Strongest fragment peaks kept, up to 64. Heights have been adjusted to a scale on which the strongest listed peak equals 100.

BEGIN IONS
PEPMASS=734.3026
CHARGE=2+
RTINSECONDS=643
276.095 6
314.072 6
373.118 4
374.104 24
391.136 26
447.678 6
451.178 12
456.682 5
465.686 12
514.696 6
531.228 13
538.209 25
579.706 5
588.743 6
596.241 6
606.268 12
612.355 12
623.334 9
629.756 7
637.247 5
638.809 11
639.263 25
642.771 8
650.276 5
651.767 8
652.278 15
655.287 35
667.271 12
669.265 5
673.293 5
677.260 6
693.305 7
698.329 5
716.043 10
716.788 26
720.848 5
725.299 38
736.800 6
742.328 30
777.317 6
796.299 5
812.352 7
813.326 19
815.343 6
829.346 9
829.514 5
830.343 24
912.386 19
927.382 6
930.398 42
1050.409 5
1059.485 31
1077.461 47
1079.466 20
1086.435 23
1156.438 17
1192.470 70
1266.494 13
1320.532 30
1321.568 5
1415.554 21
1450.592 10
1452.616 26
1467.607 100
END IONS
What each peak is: 538.209 [y4]; 639.263 [y5]; 651.767 [b13-H2O++]; 655.287 [b7]; 725.299 [p-H2O++]; 796.299 [y7-NH3]; 813.326 [y7]; 829.346 [b9]; 912.386 [b10-H2O]; 930.398 [b10]; 1077.461 [b11]; 1192.470 [b12]; 1320.532 [b13]; 1467.607 [p]
Assignment: HGSTSGQSSTFDQE (prob. 0.90)
Molecular formula: C58H86N18O27 | Precursor mass error: -0.2 ppm | Cleavages seen: 6 of 13 | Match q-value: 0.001 | Protein match: Hornerin (HRNR, Q86YZ3) | Taxon: Homo sapiens | Neutral mass: 1466.591 Da | Residues whose order the peaks leave open: H1-Q7

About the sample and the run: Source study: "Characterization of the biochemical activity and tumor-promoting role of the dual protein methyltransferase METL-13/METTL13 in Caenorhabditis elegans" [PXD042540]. The sample analysed here came from Caenorhabditis elegans. Mixed-stage worm extracts; EEF-1A enriched on strong cation exchange spin columns, gel band (~50 kDa) excised, in-gel chymotrypsin or Glu-C digestion, C18 desalting; nanoLC-MS/MS on Q Exactive or timsTOF Pro. The digesting enzyme was Glu-C.